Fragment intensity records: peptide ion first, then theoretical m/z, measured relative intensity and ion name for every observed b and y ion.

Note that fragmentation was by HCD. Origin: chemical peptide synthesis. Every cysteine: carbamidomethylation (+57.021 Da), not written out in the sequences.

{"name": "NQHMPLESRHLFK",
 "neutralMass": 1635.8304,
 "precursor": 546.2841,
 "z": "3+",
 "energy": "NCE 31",
 "masses": [147.11, 243.11, 294.18, 380.17, 394.23, 407.27, 511.21, 515.30, 563.82, 615.79, 629.34, 672.34, 697.87, 745.87, 787.46, 850.39, 916.50, 1126.64],
 "heights": [68, 32, 37, 37, 53, 5, 26, 16, 100, 37, 89, 26, 100, 21, 11, 5, 11, 68],
 "ann": ["y1", "b2", "y2", "b3", "y6^2", "y3", "b4", "y8^2", "y9^2", "b10^2", "y10^2", "b11^2", "y11^2", "b12^2", "y6", "b7", "y7", "y9"]}

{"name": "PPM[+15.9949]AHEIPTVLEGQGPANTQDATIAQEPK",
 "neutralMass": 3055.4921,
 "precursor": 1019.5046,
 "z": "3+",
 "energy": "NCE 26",
 "masses": [147.11, 244.17, 373.21, 445.22, 495.74, 501.27, 545.27, 550.24, 572.30, 601.82, 658.33, 666.34, 679.29, 685.39, 694.85, 742.37, 758.88, 770.88, 786.44, 787.39, 792.37, 834.91, 835.91, 857.47, 863.42, 871.43, 927.95, 928.45, 972.50, 978.98, 984.49, 990.47, 1089.54, 1100.56, 1133.07, 1136.04, 1186.56, 1201.61, 1202.62, 1278.62, 1315.65, 1331.67, 1386.69, 1388.69, 1407.17, 1483.74, 1516.75, 1540.76, 1573.77, 1725.84],
 "heights": [2, 56, 16, 2, 23, 16, 40, 3, 72, 35, 4, 44, 22, 18, 24, 100, 35, 89, 21, 63, 100, 11, 5, 29, 28, 16, 7, 24, 38, 12, 4, 10, 39, 41, 16, 7, 3, 51, 47, 4, 43, 37, 8, 18, 9, 57, 40, 46, 32, 11],
 "ann": ["y1", "y2", "y3", "b8^2", "b9^2", "y4", "b10^2", "b5", "y5", "b11^2", "y12^2", "b12^2", "b6", "y6", "b13^2", "y14^2", "b14^2", "y15^2", "y7", "b15^2", "b7", "y16^2", "b16^2", "y8", "y17^2", "b17^2", "y18^2", "b18^2", "y9", "b19^2", "y19^2", "b9", "b10", "y10", "y22^2", "b22^2", "b23^2", "y11", "b11", "b25^2", "y12", "b12", "y13", "b13", "b27^2", "y14", "b14", "y15", "b15", "y17"]}

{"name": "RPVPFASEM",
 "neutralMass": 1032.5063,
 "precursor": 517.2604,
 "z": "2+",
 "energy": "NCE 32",
 "masses": [150.06, 225.64, 254.16, 279.10, 299.18, 334.70, 353.23, 366.13, 378.21, 437.17, 442.73, 450.28, 597.35, 668.39, 681.29, 755.42, 780.36, 884.46],
 "heights": [98, 12, 18, 9, 2, 8, 67, 7, 5, 2, 2, 3, 61, 97, 10, 82, 2, 100],
 "ann": ["y1", "b4^2", "b2", "y2", "b5^2", "b6^2", "b3", "y3", "b7^2", "y4", "b8^2", "b4", "b5", "b6", "y6", "b7", "y7", "b8"]}

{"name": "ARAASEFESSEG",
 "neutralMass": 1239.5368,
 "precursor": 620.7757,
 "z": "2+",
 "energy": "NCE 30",
 "masses": [205.08, 292.11, 367.19, 379.15, 431.71, 475.22, 586.29, 733.36, 862.41, 949.44, 1036.47],
 "heights": [20, 21, 24, 10, 34, 11, 60, 54, 100, 63, 53],
 "ann": ["y2", "y3", "b7^2", "y4", "b8^2", "b9^2", "b6", "b7", "b8", "b9", "b10"]}

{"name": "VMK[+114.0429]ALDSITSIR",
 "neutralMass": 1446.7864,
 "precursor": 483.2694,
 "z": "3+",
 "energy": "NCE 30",
 "masses": [175.12, 231.12, 238.65, 288.20, 295.19, 375.24, 386.70, 430.22, 473.25, 476.28, 544.29, 589.37, 609.35, 637.34, 657.38, 674.87, 676.40, 772.40, 791.43, 859.43, 904.51, 975.55],
 "heights": [7, 5, 3, 4, 1, 21, 1, 2, 4, 100, 4, 12, 5, 1, 3, 2, 14, 3, 11, 9, 4, 3],
 "ann": ["y1", "b2", "y4^2", "y2", "y5^2", "y3", "b6^2", "b7^2", "b3", "y4", "b4", "y5", "y10^2", "b11^2", "b5", "y11^2", "y6", "b6", "y7", "b7", "y8", "y9"]}

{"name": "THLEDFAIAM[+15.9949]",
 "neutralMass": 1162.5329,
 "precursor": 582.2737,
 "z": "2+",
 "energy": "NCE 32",
 "masses": [166.05, 237.09, 239.11, 350.17, 352.20, 407.69, 481.24, 596.27, 743.34, 814.37, 927.46, 998.49],
 "heights": [96, 100, 21, 5, 15, 3, 8, 17, 29, 95, 27, 9],
 "ann": ["y1", "y2", "b2", "y3", "b3", "b7^2", "b4", "b5", "b6", "b7", "b8", "b9"]}

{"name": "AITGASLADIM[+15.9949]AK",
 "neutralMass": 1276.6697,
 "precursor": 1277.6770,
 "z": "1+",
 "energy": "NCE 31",
 "masses": [218.15, 343.20, 365.19, 478.27, 501.27, 593.30, 614.35, 664.33, 685.39, 777.42, 800.41, 864.45, 913.50, 935.49, 992.51, 1060.53, 1093.56],
 "heights": [10, 11, 47, 48, 45, 39, 22, 34, 20, 18, 100, 17, 24, 6, 14, 6, 10],
 "ann": ["y2", "b4", "y3", "y4", "b6", "y5", "b7", "y6", "b8", "y7", "b9", "y8", "b10", "y9", "y10", "b11", "y11"]}

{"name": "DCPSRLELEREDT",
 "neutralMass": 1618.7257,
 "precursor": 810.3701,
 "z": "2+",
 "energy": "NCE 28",
 "masses": [276.06, 520.24, 628.81, 672.84, 693.33, 750.84, 752.86, 762.36, 858.38, 1004.49, 1100.50],
 "heights": [2, 4, 2, 3, 9, 36, 100, 3, 3, 1, 2],
 "ann": ["b2", "y4", "b10^2", "y11^2", "b11^2", "b12^2", "y12^2", "y6", "b7", "y8", "b9"]}

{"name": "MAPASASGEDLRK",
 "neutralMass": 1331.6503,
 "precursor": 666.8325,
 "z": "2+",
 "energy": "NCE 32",
 "masses": [147.11, 203.08, 300.14, 371.17, 416.30, 481.75, 517.27, 531.32, 565.79, 601.31, 717.39, 804.42, 875.46, 962.49, 1033.53, 1130.58],
 "heights": [3, 6, 3, 2, 11, 6, 4, 3, 100, 8, 10, 19, 12, 26, 13, 14],
 "ann": ["y1", "b2", "b3", "b4", "y3", "y9^2", "y10^2", "y4", "y11^2", "y12^2", "y6", "y7", "y8", "y9", "y10", "y11"]}

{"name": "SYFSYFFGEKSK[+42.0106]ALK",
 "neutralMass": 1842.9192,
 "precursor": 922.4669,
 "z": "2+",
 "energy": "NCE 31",
 "masses": [147.11, 251.10, 260.20, 331.23, 398.17, 485.20, 501.34, 525.30, 588.37, 598.84, 680.37, 716.47, 723.89, 795.33, 797.42, 845.51, 902.53, 1049.60, 1196.67, 1359.73, 1446.76, 1593.83],
 "heights": [21, 92, 17, 13, 39, 17, 7, 6, 28, 18, 20, 26, 25, 4, 40, 6, 94, 100, 94, 33, 39, 17],
 "ann": ["y1", "b2", "y2", "y3", "b3", "b4", "y4", "y9^2", "y5", "y10^2", "y11^2", "y6", "y12^2", "b6", "y13^2", "y7", "y8", "y9", "y10", "y11", "y12", "y13"]}

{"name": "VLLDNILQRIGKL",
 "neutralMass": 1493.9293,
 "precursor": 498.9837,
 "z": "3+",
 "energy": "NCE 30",
 "masses": [132.10, 213.16, 260.20, 317.22, 414.28, 430.30, 470.82, 527.84, 585.35, 586.40, 641.90, 698.44, 714.46, 827.55, 940.63, 1054.67],
 "heights": [19, 36, 6, 9, 5, 4, 4, 24, 37, 8, 100, 28, 23, 39, 5, 4],
 "ann": ["y1", "b2", "y2", "y3", "y7^2", "y4", "y8^2", "y9^2", "y10^2", "y5", "y11^2", "y12^2", "y6", "y7", "y8", "y9"]}

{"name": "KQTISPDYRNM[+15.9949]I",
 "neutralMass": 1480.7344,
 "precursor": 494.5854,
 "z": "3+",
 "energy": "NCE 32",
 "masses": [132.10, 257.16, 279.14, 279.67, 358.21, 393.18, 462.72, 471.29, 545.29, 549.28, 558.32, 602.31, 675.83, 712.34, 770.40, 827.37, 924.42],
 "heights": [30, 40, 10, 16, 49, 9, 55, 78, 10, 29, 74, 81, 17, 100, 46, 81, 57],
 "ann": ["y1", "b2", "y2", "b5^2", "b3", "y3", "y7^2", "b4", "b9^2", "y4", "b5", "b10^2", "b11^2", "y5", "b7", "y6", "y7"]}

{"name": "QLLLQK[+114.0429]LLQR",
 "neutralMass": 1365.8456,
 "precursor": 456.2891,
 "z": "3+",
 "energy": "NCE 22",
 "masses": [175.12, 242.15, 303.18, 355.23, 386.25, 416.26, 506.82, 529.35, 563.36, 596.38, 771.48],
 "heights": [10, 14, 45, 10, 56, 100, 34, 55, 46, 9, 12],
 "ann": ["y1", "b2", "y2", "b3", "y5^2", "y3", "y7^2", "y4", "y8^2", "b5", "y5"]}